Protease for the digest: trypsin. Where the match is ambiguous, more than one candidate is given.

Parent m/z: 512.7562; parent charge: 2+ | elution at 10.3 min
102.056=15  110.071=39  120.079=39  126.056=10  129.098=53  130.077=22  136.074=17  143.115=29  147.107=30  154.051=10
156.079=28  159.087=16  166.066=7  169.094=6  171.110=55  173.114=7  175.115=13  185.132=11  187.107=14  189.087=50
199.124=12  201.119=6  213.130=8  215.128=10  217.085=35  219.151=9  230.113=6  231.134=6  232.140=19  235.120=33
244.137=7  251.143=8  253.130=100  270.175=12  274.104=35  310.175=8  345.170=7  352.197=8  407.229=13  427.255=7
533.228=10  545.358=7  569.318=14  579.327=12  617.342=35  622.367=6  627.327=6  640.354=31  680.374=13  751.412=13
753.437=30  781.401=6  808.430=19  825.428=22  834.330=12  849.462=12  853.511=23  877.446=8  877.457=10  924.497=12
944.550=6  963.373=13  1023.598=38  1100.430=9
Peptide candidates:
1) SEGATGGLVPH, 0.99
Modified residues: none | Molecular formula: C43H69N13O16 | Mass error: -0.7 ppm | Matched intensity: 34% | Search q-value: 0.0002 | Measured neutral mass: 1023.498 Da | Peptide ends: one end was not made by the enzyme | Order not fixed by the main ion series: S1-E2, G6-L8
Explained peaks:
102.056=15[imm. E]  110.071=39[imm. H]  120.079=39[unassigned]  126.056=10[unassigned]  129.098=53[unassigned]  130.077=22[unassigned]  136.074=17[unassigned]  143.115=29[unassigned]  147.107=30[unassigned]  154.051=10[unassigned]
156.079=28[y1]  159.087=16[unassigned]  166.066=7[unassigned]  169.094=6[unassigned]  171.110=55[unassigned]  173.114=7[unassigned]  175.115=13[unassigned]  185.132=11[unassigned]  187.107=14[unassigned]  189.087=50[a2]
199.124=12[unassigned]  201.119=6[unassigned]  213.130=8[unassigned]  215.128=10[unassigned]  217.085=35[b2]  219.151=9[unassigned]  230.113=6[internal-GAT]  231.134=6[unassigned]  232.140=19[unassigned]  235.120=33[y2-18]
244.137=7[unassigned]  251.143=8[unassigned]  253.130=100[y2]  270.175=12[unassigned]  274.104=35[b3]  310.175=8[unassigned]  345.170=7[unassigned]  352.197=8[y3]  407.229=13[unassigned]  427.255=7[unassigned]
533.228=10[unassigned]  545.358=7[unassigned]  569.318=14[unassigned]  579.327=12[y6]  617.342=35[unassigned]  622.367=6[unassigned]  627.327=6[unassigned]  640.354=31[unassigned]  680.374=13[y7]  751.412=13[y8]
753.437=30[unassigned]  781.401=6[unassigned]  808.430=19[y9]  825.428=22[unassigned]  834.330=12[unassigned]  849.462=12[unassigned]  853.511=23[unassigned]  877.446=8[unassigned]  877.457=10[unassigned]  924.497=12[unassigned]
944.550=6[unassigned]  963.373=13[unassigned]  1023.598=38[unassigned]  1100.430=9[unassigned]